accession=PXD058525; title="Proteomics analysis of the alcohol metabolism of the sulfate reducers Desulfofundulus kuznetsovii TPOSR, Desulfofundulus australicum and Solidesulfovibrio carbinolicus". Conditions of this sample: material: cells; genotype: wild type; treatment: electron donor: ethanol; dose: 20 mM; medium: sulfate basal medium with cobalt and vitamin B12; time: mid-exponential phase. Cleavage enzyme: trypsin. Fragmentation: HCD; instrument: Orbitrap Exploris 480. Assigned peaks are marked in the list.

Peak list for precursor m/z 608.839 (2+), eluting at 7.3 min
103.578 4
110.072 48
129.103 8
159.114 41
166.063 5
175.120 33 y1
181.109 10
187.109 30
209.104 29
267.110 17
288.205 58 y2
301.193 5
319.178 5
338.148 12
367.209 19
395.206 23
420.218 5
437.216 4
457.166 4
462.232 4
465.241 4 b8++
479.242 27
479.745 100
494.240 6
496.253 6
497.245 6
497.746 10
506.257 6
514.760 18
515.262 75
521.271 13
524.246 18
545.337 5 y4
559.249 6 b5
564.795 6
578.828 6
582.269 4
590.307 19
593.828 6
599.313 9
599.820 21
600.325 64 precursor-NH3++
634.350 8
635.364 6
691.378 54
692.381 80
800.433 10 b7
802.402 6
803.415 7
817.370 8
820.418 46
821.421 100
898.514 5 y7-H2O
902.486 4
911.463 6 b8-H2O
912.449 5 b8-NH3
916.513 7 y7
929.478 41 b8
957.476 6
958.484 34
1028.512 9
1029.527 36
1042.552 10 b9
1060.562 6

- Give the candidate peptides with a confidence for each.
  SGREEIKEIR, 99%
Likely interfering peptide: SVAHEGLTTGSR (2+, m/z 607.81): b2 187.11, b4 395.21, y5 521.27, b5 524.25, y6 634.35, y7 691.38, y8 820.42, y9 957.48, y10 1028.51